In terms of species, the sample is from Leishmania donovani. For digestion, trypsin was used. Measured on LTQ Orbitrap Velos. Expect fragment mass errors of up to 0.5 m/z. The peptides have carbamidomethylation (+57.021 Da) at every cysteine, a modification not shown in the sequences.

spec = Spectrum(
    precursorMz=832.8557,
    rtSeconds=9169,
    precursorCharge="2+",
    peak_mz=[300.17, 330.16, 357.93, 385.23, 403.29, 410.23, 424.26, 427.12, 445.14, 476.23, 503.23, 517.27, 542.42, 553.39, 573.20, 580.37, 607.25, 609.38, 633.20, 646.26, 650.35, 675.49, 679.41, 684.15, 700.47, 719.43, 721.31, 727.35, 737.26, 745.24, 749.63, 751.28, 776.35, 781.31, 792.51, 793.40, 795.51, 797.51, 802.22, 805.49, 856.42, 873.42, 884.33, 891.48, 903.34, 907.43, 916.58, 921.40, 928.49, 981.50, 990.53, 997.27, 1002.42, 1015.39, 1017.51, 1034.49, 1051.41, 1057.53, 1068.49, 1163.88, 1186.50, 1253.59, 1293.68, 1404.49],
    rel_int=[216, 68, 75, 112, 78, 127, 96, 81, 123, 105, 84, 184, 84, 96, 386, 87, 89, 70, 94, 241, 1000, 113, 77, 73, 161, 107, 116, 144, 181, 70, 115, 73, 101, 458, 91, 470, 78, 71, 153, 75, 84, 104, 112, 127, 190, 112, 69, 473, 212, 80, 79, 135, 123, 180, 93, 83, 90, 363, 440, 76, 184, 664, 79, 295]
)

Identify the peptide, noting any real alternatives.
YPSMEEFMPENYK, confident

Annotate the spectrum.
650.35 y(5), 781.31 y(6), 1057.53 y(8), 1404.49 y(11), 928.49 y(7), 1186.50 y(9), 737.26 b(6), 1015.39 b(8), 884.33 b(7), 553.39 y(4), 424.26 y(3), 633.20 y(5)-NH3, 751.28 y(12)++, 330.16 b(3)-H2O